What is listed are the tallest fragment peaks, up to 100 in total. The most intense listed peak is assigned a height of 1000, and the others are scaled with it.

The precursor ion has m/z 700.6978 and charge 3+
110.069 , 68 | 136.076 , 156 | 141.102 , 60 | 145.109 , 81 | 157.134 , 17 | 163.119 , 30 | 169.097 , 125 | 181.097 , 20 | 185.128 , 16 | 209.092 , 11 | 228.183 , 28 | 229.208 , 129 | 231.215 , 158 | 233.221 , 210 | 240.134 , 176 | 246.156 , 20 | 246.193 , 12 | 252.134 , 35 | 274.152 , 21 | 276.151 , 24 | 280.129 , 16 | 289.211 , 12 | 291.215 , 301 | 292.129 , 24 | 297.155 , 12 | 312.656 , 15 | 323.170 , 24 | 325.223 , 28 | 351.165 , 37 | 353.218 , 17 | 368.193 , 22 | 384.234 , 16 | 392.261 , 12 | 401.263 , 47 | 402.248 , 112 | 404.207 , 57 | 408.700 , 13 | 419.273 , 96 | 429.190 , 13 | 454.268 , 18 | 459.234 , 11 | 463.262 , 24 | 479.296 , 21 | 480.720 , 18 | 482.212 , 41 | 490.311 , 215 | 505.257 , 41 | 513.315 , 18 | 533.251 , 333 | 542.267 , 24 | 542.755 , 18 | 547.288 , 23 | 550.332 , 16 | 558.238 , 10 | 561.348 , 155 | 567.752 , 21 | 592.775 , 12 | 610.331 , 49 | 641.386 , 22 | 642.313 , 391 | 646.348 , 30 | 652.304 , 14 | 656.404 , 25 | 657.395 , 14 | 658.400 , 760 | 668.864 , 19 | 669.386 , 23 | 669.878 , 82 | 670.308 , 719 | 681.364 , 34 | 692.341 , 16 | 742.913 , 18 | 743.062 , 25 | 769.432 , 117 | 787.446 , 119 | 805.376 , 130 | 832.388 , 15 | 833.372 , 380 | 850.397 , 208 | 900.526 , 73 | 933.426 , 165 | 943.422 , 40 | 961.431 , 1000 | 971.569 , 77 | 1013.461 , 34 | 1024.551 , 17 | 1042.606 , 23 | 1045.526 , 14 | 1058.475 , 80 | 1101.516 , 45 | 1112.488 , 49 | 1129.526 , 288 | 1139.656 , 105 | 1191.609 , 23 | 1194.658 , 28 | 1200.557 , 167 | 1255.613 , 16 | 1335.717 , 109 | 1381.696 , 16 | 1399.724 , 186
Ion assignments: 291.215 [y(1)+ +K(itraq4)] | 419.273 [y(2)+ +Q] | 490.311 [y(3)+ +A] | 561.348 [y(4)+ +A] | 658.400 [y(5)+ +P] | 787.446 [y(6)+ +E] | 900.526 [y(7)+ +I] | 971.569 [y(8)+ +A] | 1042.606 [y(9)+ +A] | 1139.656 [y(10)+ +P] | 276.151 [b(1)+ +(itraq4)-M] | 404.207 [b(2)+ +Q] | 533.251 [b(3)+ +E] | 670.308 [b(4)+ +H] | 833.372 [b(5)+ +Y] | 961.431 [b(6)+ +Q] | 1058.475 [b(7)+ +P] | 1129.526 [b(8)+ +A] | 1200.557 [b(9)+ +A] | 401.263 [y(2)-H2O+] | 402.248 [y(2)-NH3+] | 769.432 [y(6)-H2O+] | 652.304 [b(4)-H2O+] | 943.422 [b(6)-H2O+] | 1112.488 [b(8)-NH3+] | 505.257 [a(3)+] | 642.313 [a(4)+] | 805.376 [a(5)+] | 141.102 [int. PA-CO] | 157.134 [int. AI-CO] | 169.097 [int. PA] | 185.128 [int. AI] | 240.134 [int. PAA] | 292.129 [int. YQ] | 297.155 [int. QPA] | 353.218 [int. PAAI] | 368.193 [int. QPAA] | 429.190 [int. HYQ] | 136.076 [imm. Y] | 145.109 [intact tag]
Likeliest peptide: (itraq4)-MQEHYQPAAIEPAAQK(itraq4)
Assignment confidence: 0.99
PTMs: an iTRAQ 4-plex tag on the N-terminus and an iTRAQ 4-plex tag on K16
Formula: C87[13C]6H146N24[15N]2O27S
Monoisotopic mass: 2099.0713 Da
Precursor error: +0.1 ppm
Bond coverage: 15 of 15
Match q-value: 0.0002
Species: Neisseria gonorrhoeae
Observed mass: 2099.072 Da
Order not fixed by the main ion series: none

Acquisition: The sample derives from Neisseria gonorrhoeae. Sample details: material: cells; medium: GC agar; time: 20 h growth; extract: whole-cell lysate, tryptic peptides; itraq channels: reference strain ATCC 49226 (114) and three cephalosporin-resistant clinical isolates (115, 116, 117). Proteins were digested with trypsin. Spectra from Q Exactive.